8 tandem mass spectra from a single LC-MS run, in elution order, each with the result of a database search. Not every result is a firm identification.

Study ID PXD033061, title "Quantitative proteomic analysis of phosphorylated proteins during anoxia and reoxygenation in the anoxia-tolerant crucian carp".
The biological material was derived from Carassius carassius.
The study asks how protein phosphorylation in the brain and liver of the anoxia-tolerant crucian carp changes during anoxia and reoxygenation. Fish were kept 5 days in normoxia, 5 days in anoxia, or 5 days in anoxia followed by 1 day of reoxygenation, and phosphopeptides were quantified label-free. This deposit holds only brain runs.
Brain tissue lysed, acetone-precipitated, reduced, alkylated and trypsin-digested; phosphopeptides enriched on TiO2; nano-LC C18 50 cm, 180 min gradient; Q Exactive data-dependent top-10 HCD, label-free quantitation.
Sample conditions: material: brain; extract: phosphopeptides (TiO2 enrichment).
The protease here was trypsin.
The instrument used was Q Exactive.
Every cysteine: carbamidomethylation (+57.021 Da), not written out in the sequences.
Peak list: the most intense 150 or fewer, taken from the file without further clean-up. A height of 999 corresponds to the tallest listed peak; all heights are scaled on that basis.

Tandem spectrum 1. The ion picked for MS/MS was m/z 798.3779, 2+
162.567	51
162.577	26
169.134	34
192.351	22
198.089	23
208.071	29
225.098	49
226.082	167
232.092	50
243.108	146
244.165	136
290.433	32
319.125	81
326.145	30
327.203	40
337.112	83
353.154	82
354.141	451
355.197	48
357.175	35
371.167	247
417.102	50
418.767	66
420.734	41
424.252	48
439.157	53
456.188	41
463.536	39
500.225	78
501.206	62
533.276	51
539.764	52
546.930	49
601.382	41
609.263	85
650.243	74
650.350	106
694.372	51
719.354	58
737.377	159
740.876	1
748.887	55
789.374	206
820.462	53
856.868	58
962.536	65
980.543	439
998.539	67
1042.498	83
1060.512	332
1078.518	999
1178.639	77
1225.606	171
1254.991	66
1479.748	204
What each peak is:
m/z 244.17: y2 +PK
m/z 609.26: y5 +SPT[Phospho]
m/z 1078.52: y10
m/z 539.76: y10^2
m/z 243.11: b2 +QN
m/z 371.17: b3 +Q
m/z 327.20: y3-H3PO4
m/z 424.25: y4-H3PO4
m/z 980.54: y10-H3PO4
m/z 1060.51: y10-H2O
m/z 225.10: b2-H2O
m/z 226.08: b2-NH3
m/z 353.15: b3-H2O
m/z 354.14: b3-NH3
m/z 500.23: b4-H2O
m/z 501.21: b4-NH3
m/z 789.37: parent-H2O^2
m/z 357.18: internal PTGT
ID: QNQFPTGTLSPT[Phospho]PK
Reliability: leaning, 75%
Other candidates: QNQFPTGTLS[Phospho]PTPK - doubtful, 20%
Same sequence; the site is what is uncertain.

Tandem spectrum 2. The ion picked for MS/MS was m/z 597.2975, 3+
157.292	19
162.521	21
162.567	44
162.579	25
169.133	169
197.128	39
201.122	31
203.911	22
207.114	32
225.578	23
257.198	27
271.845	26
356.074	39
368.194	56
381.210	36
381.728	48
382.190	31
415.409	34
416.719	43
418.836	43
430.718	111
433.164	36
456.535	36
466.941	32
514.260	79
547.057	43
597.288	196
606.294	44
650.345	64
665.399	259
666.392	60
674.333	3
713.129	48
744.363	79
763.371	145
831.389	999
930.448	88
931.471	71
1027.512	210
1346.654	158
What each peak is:
m/z 381.21: y3 +FSK
m/z 744.36: y6 +FSE
m/z 831.39: y7 +S
m/z 930.45: y8 +V
m/z 1027.51: y9 +P
m/z 514.26: y9^2
m/z 257.20: b2 +KK
m/z 763.37: b6
m/z 382.19: b6^2
m/z 430.72: b7^2 +P
m/z 665.40: b6-H3PO4
m/z 381.73: b7-H3PO4^2
m/z 169.13: internal PV-CO
m/z 197.13: internal PV
ID: KKS[Phospho]PEIPVSFSEFSK
Reliability: fairly confident, 90%
Other candidates: none
Precursor mass error: +0.4 ppm; Backbone bonds with an ion: 6 of 14

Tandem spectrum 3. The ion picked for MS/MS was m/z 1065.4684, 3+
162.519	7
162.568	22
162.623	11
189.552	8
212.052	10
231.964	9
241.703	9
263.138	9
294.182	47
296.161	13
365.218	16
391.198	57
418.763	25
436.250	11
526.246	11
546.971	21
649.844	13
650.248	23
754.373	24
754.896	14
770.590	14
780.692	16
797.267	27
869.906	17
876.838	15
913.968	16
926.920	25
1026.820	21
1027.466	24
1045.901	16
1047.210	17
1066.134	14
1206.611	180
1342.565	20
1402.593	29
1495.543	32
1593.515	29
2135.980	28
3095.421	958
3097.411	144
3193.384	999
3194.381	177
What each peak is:
m/z 294.18: y2 +FK
m/z 365.22: y3 +A
m/z 436.25: y4 +A
m/z 1206.61: y12
m/z 754.37: y15^2 +SVD
m/z 926.92: y18^2 +DDD
m/z 1342.57: b11
m/z 296.16: b3-H3PO4
m/z 3194.38: parent
ID: [Acetyl]-ALS[Phospho]LSQDRSFDDDDSVDGSRPSSAQAAFK
Reliability: tentative, 40%
Other candidates: [Acetyl]-ALSLS[Phospho]QDRSFDDDDSVDGSRPSSAQAAFK - doubtful, 25%; [Acetyl]-ALSLSQDRS[Phospho]FDDDDSVDGSRPSSAQAAFK - doubtful, 25%
Same sequence; the site is what is uncertain.

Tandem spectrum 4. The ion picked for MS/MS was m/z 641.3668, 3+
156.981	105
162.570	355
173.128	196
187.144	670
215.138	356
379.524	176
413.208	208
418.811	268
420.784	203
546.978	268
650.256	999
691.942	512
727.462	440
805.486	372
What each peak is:
m/z 691.94: y13^2
m/z 727.46: y14^2 +A
m/z 215.14: b2 +TL
m/z 805.49: y16-H3PO4^2
m/z 187.14: a2
ID: TLS[Phospho]SAGPIPIRPPIVPVK
Reliability: tentative, 40%
Other candidates: TLSS[Phospho]AGPIPIRPPIVPVK - doubtful, 20%; something else - tentative, 40%
Same sequence; the site is what is uncertain.

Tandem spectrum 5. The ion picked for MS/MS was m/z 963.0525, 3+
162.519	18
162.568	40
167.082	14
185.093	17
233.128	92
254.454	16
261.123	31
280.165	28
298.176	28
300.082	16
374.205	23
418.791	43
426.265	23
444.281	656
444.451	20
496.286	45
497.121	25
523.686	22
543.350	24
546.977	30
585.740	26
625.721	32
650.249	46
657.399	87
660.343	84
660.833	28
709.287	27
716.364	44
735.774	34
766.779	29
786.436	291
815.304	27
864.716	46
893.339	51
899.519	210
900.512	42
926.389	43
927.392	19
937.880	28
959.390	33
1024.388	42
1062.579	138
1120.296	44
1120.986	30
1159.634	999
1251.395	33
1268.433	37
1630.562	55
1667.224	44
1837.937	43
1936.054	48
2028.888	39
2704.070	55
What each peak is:
m/z 444.28: y4
m/z 543.35: y5 +V
m/z 657.40: y6 +N
m/z 786.44: y7 +E
m/z 899.52: y8 +I
m/z 1062.58: y9 +Y
m/z 1159.63: y10 +P
m/z 660.34: y11^2 +C
m/z 709.29: b6
m/z 1251.40: b10
m/z 426.27: y4-H2O
m/z 496.29: b5-H3PO4
m/z 893.34: b8-H3PO4
m/z 1024.39: b9-H3PO4
m/z 167.08: internal PS-H2O
m/z 185.09: internal PS
m/z 233.13: internal PY-CO
m/z 261.12: internal PY
m/z 280.17: internal PSI-H2O
m/z 298.18: internal PSI
m/z 374.21: internal PYI
m/z 716.36: internal PYIENV
ID: KQGS[Phospho]IDS[Phospho]DMEDSDCPYIENVPSIK
Reliability: confident, 99%
Other candidates: none
Precursor mass error: -0.7 ppm; Backbone bonds with an ion: 10 of 23

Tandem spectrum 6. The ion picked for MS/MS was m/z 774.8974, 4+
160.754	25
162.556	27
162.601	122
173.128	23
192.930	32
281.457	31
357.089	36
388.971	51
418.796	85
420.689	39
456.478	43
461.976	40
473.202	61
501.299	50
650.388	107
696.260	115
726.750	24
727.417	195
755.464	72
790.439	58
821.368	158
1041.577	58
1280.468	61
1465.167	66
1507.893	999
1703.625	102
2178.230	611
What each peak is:
m/z 501.30: y5
m/z 1507.89: y14
m/z 2178.23: y20
m/z 726.75: y20^3
m/z 696.26: b11^2
m/z 821.37: b7-H3PO4
m/z 473.20: internal PPYD
ID: [Gln->pyro-Glu]-QKS[Phospho]M[Oxidation]EHVPPYDVVPSMRPIILVGPSLK
Reliability: tentative, 45%
Other candidates: [Gln->pyro-Glu]-QKSM[Oxidation]EHVPPY[Phospho]DVVPSMRPIILVGPSLK - doubtful, 10%; something else - tentative, 45%
Same sequence; the site is what is uncertain.

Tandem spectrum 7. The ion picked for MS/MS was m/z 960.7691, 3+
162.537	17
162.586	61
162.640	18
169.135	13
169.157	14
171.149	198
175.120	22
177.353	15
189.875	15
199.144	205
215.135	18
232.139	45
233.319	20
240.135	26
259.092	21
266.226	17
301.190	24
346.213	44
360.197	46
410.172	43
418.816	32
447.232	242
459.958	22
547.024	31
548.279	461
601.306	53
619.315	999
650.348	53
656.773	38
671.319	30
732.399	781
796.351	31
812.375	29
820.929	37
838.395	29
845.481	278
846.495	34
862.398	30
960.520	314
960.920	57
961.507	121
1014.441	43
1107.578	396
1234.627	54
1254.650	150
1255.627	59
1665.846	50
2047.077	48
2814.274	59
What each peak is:
m/z 175.12: y1 +R
m/z 232.14: y2 +G
m/z 360.20: y3 +Q
m/z 447.23: y4 +S
m/z 548.28: y5 +T
m/z 619.32: y6 +A
m/z 732.40: y7 +L
m/z 845.48: y8 +L
m/z 1107.58: y10 +FD
m/z 1254.65: y11 +F
m/z 820.93: y14^2 +KEE
m/z 199.14: b2 +VV
m/z 346.21: b3 +F
m/z 601.31: y6-H2O
m/z 1014.44: b9-H3PO4
m/z 171.15: a2
m/z 259.09: internal EE
m/z 410.17: internal FFD
ID: VVFSS[Phospho]MTS[Phospho]LQKEEFFDLLATSQGR
Reliability: doubtful, 25%
Other candidates: VVFS[Phospho]SMTS[Phospho]LQKEEFFDLLATSQGR - doubtful, 20%; VVFS[Phospho]S[Phospho]MTSLQKEEFFDLLATSQGR - doubtful, 15%; VVFSS[Phospho]MT[Phospho]SLQKEEFFDLLATSQGR - doubtful, 15%; something else - doubtful, 25%
Same sequence; the site is what is uncertain.

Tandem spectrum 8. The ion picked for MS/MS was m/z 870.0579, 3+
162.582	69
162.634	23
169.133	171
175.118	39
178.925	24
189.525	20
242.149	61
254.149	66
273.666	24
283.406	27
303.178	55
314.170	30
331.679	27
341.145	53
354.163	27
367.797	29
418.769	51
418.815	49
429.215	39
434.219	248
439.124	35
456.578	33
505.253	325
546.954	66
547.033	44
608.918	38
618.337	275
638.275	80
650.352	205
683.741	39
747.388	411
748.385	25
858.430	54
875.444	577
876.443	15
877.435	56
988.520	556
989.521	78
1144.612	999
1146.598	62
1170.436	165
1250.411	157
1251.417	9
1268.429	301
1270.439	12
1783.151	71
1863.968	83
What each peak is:
m/z 175.12: y1 +R
m/z 303.18: y2 +Q
m/z 434.22: y3 +M
m/z 505.25: y4 +A
m/z 618.34: y5 +L
m/z 747.39: y6 +E
m/z 875.44: y7 +Q
m/z 988.52: y8 +L
m/z 1144.61: y10 +GV
m/z 439.12: b4
m/z 1268.43: b12
m/z 429.22: y7-H2O^2
m/z 341.15: b4-H3PO4
m/z 638.28: b7-H3PO4
m/z 1170.44: b12-H3PO4
m/z 1250.41: b12-H2O
m/z 242.15: internal LQ
m/z 254.15: internal PVG
m/z 314.17: internal ELA
m/z 748.39: y6 13C
m/z 876.44: y7 13C
m/z 989.52: y8 13C
m/z 1251.42: b12-H2O 13C
ID: DGVS[Phospho]PEADDTSNPVGVLQELAMQR
Reliability: confident, 98%
Other candidates: none
Precursor mass error: -0.2 ppm; Backbone bonds with an ion: 11 of 23